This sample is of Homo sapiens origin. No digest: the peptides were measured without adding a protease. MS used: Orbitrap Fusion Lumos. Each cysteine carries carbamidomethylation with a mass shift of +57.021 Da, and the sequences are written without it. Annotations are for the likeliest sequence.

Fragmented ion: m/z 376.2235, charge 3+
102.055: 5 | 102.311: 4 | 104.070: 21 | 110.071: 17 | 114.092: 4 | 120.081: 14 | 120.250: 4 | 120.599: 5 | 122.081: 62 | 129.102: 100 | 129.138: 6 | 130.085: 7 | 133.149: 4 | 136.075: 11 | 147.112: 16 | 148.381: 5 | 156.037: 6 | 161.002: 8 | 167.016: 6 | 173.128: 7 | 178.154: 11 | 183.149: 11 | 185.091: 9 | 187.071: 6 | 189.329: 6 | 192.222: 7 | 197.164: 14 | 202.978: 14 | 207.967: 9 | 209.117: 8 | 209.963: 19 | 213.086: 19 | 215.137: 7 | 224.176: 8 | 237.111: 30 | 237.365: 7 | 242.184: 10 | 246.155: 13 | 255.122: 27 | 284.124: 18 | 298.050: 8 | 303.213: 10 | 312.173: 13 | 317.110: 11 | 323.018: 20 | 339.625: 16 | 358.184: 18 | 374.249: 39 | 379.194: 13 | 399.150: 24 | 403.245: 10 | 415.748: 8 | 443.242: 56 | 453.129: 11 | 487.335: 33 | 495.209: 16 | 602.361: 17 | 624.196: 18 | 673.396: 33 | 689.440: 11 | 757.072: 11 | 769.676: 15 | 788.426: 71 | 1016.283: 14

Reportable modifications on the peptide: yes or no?
No, none.

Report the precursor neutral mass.
Take the m/z, subtract 1.00728, multiply what remains by 3, and you get 1125.649 Da.

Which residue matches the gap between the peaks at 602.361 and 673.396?
For a gap of 71.035, the match is alanine (A), with residue mass 71.037.

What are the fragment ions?
147.112 is y1+ +K, 303.213 is y2+ +R, 374.249 is y3+ +A, 487.335 is y4+ +L, 602.361 is y5+ +D, 673.396 is y6+ +A, 788.426 is y7+ +D, 443.242 is y8++ +P, 242.184 is b2+ +KL, 129.102 is y1-H2O+, 130.085 is y1-NH3+, 224.176 is b2-H2O+, 284.124 is internal PDA, 399.150 is internal PDAD

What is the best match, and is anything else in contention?
KLPDADLARK, secure

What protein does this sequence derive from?
Nuclear receptor coactivator 7 (NCOA7, Q8NI08), residues 189 to 198.

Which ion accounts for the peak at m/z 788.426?
The signal at m/z 788.426 corresponds to y7+, namely the last 7 residues (DADLARK), charge 1+.

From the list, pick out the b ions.
b2.

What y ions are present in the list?
y1, y2, y3, y4, y5, y6, y7 and y8.